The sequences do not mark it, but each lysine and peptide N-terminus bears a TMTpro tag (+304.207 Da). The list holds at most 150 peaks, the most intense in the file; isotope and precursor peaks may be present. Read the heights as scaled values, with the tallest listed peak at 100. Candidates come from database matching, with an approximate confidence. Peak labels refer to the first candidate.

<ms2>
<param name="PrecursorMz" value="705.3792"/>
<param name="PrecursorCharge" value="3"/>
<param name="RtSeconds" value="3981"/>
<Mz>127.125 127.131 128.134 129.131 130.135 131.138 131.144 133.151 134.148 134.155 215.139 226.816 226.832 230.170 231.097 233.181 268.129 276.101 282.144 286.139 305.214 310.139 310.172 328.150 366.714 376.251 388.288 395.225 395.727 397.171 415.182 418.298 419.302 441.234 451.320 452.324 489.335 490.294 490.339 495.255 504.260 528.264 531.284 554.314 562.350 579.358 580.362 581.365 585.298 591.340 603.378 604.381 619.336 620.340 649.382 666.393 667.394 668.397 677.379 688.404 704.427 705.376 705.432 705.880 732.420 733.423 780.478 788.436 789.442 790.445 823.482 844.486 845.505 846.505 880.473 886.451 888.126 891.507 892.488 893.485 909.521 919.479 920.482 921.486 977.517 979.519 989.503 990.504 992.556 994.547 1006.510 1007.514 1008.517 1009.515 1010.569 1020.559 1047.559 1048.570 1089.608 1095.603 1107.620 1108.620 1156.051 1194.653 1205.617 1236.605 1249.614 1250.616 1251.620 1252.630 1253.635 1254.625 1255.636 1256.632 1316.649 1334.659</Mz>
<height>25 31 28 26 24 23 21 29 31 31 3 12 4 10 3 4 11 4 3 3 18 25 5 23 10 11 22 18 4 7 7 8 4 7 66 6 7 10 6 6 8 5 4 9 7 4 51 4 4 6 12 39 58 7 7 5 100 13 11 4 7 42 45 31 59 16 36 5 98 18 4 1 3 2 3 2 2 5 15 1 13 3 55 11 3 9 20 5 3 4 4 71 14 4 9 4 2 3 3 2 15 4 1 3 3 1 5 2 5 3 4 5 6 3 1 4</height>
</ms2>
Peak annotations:
ion	m/z
y1 +K	451.320
y2 +E	580.362
y3 +S	667.394
y4 +L	780.478
y5 +E	909.521
y6 +T	1010.569
y7 +P	1107.620
y7^2	554.314
y8 +S	1194.653
b1 +A	376.251
b2 +N	490.294
b3 +E	619.336
b4 +L	732.420
b5 +G	789.442
b6 +M	920.482
b7 +S	1007.514
b9 +PT	1205.617
b10 +E	1334.659
y2-H2O	562.350
y3-H2O	649.382
y5-H2O	891.507
y5-NH3	892.488
y6-H2O	992.556
y7-H2O	1089.608
b7-H2O	989.503
b10-H2O	1316.649
a3	591.340
a4	704.427
a7	979.519
prec^3	705.376
int(TE)	231.097
int(SPT-H2O)	268.129
int(GMS)	276.101
int(SPT)	286.139
int(PTE-H2O)	310.139
int(PTE)	328.150
int(SPTE)	415.182
int(PTEL)	441.234
int(PTELS)	528.264
intact tag	305.214
reporter ion	127.125
reporter ion	127.131
reporter ion	128.134
reporter ion	129.131
reporter ion	130.135
reporter ion	131.138
reporter ion	131.144
reporter ion	133.151
reporter ion	134.148
reporter ion	134.155
y1 iso1	452.324
y2 iso1	581.365
b3 iso1	620.340
y3 iso1	668.397
b4 iso1	733.423
b5 iso1	790.445
y5-NH3 iso1	893.485
b6 iso1	921.486
b7-H2O iso1	990.504
b7 iso1	1008.517
b7 iso2	1009.515
y7 iso1	1108.620
Candidate: ANELGMSPTELSEK, high, 99%
Precursor error: -3.0 ppm
Explained intensity: 77%
Bond coverage: 13 of 13
Source protein: Cysteine--tRNA ligase (cysS, Q6MKR7)
Residues: 78-91
Organism: Bdellovibrio bacteriovorus

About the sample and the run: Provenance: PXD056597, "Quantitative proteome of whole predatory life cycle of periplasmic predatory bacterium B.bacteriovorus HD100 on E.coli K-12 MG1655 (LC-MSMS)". The sample derives from Bdellovibrio bacteriovorus HD100. Conditions of this sample: strain: HD100 and K-12 MG1655; material: cell pellet; genotype: wild type; medium: Ca/HEPES buffer. Proteins were cut into peptides with trypsin. Run on Orbitrap Fusion Lumos.